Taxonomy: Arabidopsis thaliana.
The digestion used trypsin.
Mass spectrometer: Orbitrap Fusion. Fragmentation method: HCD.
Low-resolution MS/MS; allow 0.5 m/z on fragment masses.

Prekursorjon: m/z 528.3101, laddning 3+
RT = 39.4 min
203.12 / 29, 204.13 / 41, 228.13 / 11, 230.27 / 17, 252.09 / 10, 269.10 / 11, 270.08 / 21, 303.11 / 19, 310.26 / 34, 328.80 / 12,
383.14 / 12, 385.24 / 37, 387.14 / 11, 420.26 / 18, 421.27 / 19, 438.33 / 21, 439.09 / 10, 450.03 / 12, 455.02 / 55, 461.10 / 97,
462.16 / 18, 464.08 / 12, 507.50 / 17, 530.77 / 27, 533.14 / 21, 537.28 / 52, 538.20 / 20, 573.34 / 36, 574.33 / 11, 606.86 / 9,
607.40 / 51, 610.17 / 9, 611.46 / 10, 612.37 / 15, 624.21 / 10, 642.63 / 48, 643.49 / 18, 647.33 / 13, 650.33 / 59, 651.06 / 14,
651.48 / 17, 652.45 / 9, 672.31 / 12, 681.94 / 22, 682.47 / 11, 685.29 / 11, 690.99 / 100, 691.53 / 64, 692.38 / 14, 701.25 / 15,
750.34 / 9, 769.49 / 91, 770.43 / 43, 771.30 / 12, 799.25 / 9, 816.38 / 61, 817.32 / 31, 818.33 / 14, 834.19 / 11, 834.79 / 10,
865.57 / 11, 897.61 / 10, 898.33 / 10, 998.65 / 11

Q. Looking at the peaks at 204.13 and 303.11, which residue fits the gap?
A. The interval measures 98.98 and matches valine (V), residue mass 99.07.

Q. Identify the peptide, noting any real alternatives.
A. TTPATLTKPVGVNVGK
How sure: high, 99%
Alternatives: n/a

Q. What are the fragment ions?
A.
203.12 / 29 b2, 204.13 / 41 y2, 228.13 / 11 ?, 230.27 / 17 ?, 252.09 / 10 ?, 269.10 / 11 ?, 270.08 / 21 ?, 303.11 / 19 y3, 310.26 / 34 ?, 328.80 / 12 ?,
383.14 / 12 ?, 385.24 / 37 y8^2, 387.14 / 11 ?, 420.26 / 18 ?, 421.27 / 19 ?, 438.33 / 21 ?, 439.09 / 10 ?, 450.03 / 12 ?, 455.02 / 55 ?, 461.10 / 97 y14^3,
462.16 / 18 ?, 464.08 / 12 ?, 507.50 / 17 ?, 530.77 / 27 ?, 533.14 / 21 ?, 537.28 / 52 ?, 538.20 / 20 ?, 573.34 / 36 y6, 574.33 / 11 y6 M+1, 606.86 / 9 y12^2,
607.40 / 51 ?, 610.17 / 9 ?, 611.46 / 10 ?, 612.37 / 15 ?, 624.21 / 10 ?, 642.63 / 48 y13^2, 643.49 / 18 ?, 647.33 / 13 ?, 650.33 / 59 ?, 651.06 / 14 ?,
651.48 / 17 ?, 652.45 / 9 ?, 672.31 / 12 y7, 681.94 / 22 ?, 682.47 / 11 ?, 685.29 / 11 ?, 690.99 / 100 ?, 691.53 / 64 ?, 692.38 / 14 ?, 701.25 / 15 ?,
750.34 / 9 ?, 769.49 / 91 y8, 770.43 / 43 y8 M+1, 771.30 / 12 ?, 799.25 / 9 ?, 816.38 / 61 ?, 817.32 / 31 ?, 818.33 / 14 ?, 834.19 / 11 ?, 834.79 / 10 ?,
865.57 / 11 ?, 897.61 / 10 y9, 898.33 / 10 ?, 998.65 / 11 y10